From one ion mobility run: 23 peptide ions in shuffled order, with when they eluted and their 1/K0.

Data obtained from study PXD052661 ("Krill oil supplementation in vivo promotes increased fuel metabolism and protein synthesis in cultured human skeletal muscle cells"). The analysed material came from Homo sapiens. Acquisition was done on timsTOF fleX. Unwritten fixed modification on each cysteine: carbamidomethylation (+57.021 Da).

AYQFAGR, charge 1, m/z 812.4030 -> 1/K0 1.195, RT 10.6 min
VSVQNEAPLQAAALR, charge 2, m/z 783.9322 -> 1/K0 0.947, RT 26.2 min
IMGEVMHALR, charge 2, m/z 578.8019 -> 1/K0 0.863, RT 21.8 min
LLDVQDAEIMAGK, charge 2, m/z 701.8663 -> 1/K0 0.916, RT 34.8 min
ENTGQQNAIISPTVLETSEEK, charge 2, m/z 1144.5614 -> 1/K0 1.119, RT 31.1 min
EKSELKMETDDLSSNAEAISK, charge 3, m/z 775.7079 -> 1/K0 0.858, RT 21.6 min
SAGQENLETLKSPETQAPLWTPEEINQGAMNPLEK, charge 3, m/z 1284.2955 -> 1/K0 1.065, RT 42.5 min
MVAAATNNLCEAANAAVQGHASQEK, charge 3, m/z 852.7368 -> 1/K0 0.959, RT 24.9 min
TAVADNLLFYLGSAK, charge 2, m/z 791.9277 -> 1/K0 0.949, RT 47.5 min
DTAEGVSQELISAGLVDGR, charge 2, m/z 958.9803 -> 1/K0 1.027, RT 40.3 min
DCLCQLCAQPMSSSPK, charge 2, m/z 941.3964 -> 1/K0 1.017, RT 24.1 min
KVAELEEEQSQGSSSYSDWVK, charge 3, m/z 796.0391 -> 1/K0 0.861, RT 23.6 min
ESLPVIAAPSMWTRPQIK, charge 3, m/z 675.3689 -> 1/K0 0.897, RT 38.7 min
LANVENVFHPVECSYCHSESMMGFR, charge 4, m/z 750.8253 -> 1/K0 0.895, RT 35.0 min
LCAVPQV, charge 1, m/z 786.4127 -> 1/K0 1.164, RT 26.0 min
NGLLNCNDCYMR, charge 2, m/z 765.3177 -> 1/K0 0.926, RT 22.5 min
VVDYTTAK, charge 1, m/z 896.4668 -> 1/K0 1.258, RT 9.0 min
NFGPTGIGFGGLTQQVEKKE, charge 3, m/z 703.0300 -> 1/K0 0.879, RT 33.2 min
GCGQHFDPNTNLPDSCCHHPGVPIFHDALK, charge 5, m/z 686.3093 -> 1/K0 0.873, RT 25.8 min
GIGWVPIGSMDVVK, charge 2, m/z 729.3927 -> 1/K0 0.917, RT 43.8 min
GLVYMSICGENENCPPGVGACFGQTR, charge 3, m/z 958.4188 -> 1/K0 0.913, RT 38.1 min
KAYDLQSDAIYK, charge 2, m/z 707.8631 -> 1/K0 0.900, RT 18.2 min
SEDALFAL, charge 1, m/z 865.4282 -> 1/K0 1.229, RT 45.1 min